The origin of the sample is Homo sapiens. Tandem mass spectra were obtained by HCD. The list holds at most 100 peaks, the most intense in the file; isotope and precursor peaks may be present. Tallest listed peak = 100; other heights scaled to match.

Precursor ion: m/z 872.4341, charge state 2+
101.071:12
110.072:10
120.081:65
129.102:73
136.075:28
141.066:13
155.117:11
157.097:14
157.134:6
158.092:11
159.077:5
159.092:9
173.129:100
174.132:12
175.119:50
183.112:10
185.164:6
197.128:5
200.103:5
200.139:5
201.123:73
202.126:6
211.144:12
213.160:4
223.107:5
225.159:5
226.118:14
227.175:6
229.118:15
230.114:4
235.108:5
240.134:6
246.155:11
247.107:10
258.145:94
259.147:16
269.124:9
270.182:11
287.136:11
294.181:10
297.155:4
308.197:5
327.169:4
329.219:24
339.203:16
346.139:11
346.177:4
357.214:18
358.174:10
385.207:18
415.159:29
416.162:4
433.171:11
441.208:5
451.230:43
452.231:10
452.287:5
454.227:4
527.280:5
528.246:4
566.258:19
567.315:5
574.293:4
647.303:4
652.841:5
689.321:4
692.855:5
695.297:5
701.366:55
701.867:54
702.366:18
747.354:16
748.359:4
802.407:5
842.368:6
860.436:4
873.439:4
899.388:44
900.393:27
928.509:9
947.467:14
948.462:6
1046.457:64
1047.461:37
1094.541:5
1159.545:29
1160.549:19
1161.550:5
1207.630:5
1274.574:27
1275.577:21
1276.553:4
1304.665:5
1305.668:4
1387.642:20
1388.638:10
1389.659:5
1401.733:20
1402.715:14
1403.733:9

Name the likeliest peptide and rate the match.
  SIGVLDIFGFEDFER [0.99]

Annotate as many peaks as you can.
120.08 Imm-F, 129.10 internal-GV-28, 157.10 internal-GV, 158.09 y1-17, 173.13 a2, 174.13 a2 isotope, 175.12 y1, 183.11 b2-18, 185.16 internal-VL-28, 201.12 b2, 202.13 b2 isotope, 213.16 internal-VL, 229.12 internal-LD, 240.13 b3-18, 258.15 b3, 259.15 b3 isotope, 270.18 internal-IGV, 287.14 y2-17, 329.22 a4, 339.20 b4-18, 357.21 b4, 385.21 internal-GVLD, 451.23 y3, 452.23 y3 isotope, 452.29 b5-18, 566.26 y4, 567.32 b6-18, 695.30 y5, 842.37 y6, 899.39 y7, 900.39 y7 isotope, 1046.46 y8, 1047.46 y8 isotope, 1159.55 y9, 1160.55 y9 isotope, 1161.55 y9 2nd isotope, 1274.57 y10, 1275.58 y10 isotope, 1387.64 y11, 1388.64 y11 isotope

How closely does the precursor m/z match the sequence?
The m/z should be 872.4331 in theory, so the error is +1.2 ppm.